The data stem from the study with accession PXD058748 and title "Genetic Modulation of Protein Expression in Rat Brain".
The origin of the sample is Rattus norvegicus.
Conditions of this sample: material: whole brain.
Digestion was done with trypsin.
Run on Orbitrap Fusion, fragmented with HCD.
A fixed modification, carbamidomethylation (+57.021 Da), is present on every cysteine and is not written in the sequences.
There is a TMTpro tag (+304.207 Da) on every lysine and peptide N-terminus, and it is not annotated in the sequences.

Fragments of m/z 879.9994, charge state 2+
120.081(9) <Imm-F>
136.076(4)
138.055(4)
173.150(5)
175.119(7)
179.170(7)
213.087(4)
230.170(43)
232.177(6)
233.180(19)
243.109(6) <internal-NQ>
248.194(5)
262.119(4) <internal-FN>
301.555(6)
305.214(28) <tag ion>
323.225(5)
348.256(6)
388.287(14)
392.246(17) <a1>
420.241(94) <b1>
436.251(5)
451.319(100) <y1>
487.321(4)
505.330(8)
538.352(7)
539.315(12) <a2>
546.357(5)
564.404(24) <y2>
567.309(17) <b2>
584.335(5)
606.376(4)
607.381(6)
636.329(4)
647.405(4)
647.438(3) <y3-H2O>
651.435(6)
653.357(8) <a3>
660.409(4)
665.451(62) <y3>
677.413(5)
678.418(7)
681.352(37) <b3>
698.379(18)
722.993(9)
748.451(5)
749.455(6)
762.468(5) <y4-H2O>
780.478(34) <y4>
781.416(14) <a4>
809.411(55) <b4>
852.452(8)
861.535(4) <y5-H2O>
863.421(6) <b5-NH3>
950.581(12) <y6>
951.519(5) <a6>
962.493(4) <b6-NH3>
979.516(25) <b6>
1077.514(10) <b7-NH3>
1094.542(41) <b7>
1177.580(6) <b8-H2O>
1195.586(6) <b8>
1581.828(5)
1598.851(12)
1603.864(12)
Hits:
#1 DFNQAVDTLK (99%)
Mods: only the fixed ones | Elemental formula: C66[13C]14H129N15[15N]4O24 | Theoretical neutral mass: 1757.9809 Da | Matched intensity: 70% | Backbone bonds with an ion: 8 of 9 | Residues the ladder does not order: A5-V6